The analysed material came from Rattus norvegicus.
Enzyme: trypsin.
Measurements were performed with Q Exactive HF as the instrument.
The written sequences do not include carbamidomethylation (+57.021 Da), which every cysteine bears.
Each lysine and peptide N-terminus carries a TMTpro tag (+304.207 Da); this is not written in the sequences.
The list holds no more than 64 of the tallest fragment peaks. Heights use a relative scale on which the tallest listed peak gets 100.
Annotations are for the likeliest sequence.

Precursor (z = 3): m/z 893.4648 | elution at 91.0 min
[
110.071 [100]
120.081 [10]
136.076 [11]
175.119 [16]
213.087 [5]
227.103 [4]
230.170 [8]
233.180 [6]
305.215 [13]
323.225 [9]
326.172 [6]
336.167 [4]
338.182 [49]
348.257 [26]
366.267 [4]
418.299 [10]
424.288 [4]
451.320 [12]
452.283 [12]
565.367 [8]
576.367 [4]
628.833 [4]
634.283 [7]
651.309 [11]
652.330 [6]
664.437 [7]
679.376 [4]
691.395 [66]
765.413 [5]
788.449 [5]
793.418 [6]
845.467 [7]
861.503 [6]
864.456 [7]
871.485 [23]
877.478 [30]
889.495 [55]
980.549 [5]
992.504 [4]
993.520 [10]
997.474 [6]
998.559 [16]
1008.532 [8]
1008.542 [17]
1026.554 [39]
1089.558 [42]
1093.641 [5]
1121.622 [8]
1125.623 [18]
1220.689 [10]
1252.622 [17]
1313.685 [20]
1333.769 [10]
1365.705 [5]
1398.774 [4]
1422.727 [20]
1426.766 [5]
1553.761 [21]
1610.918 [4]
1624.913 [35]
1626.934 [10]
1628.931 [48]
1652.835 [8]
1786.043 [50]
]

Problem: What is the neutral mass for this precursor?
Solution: The value is 2677.373 Da, the product of (m/z − 1.00728) and 3.

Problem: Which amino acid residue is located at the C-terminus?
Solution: Arginine (R).

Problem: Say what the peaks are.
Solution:
mz,ion
175.12,y1 +R
338.18,y2 +Y
651.31,y5 +PTD
877.48,y7 +LL
992.50,y8 +D
1089.56,y9 +P
1252.62,y10 +Y
1365.71,y11 +L
1422.73,y12 +G
1553.76,y13 +M
1652.84,y14 +V
418.30,b1 +L
576.37,b3 +GT
691.40,b4 +D
788.45,b5 +P
889.50,b6 +T
1026.55,b7 +H
1125.62,b8 +V
628.83,b9++ +M
1313.69,b10 +G
1426.77,b11 +L
634.28,y5-NH3
871.49,b6-H2O
1008.54,b7-H2O
861.50,a6
998.56,a7
1398.77,a11
213.09,DP internal
326.17,PDL internal
336.17,PTH internal
110.07,immonium H
136.08,immonium Y
305.22,intact tag

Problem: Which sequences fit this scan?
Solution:
- LGTDPTHVMGLYPDLLPTDYR	99%

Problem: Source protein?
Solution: VPS39 subunit of HOPS complex (Vps39, A0A0G2KA50), residues 370 to 390 (shared; other genes: 1).

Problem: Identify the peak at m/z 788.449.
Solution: The ion at m/z 788.449 is b5, corresponding to the first 5 residues (LGTDP), charge 1+.

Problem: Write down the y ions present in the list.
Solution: y1, y2, y5, y7, y8, y9, y10, y11, y12, y13 and y14.

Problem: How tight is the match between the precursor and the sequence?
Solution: The theoretical m/z is 893.4655, which gives an error of -0.8 ppm.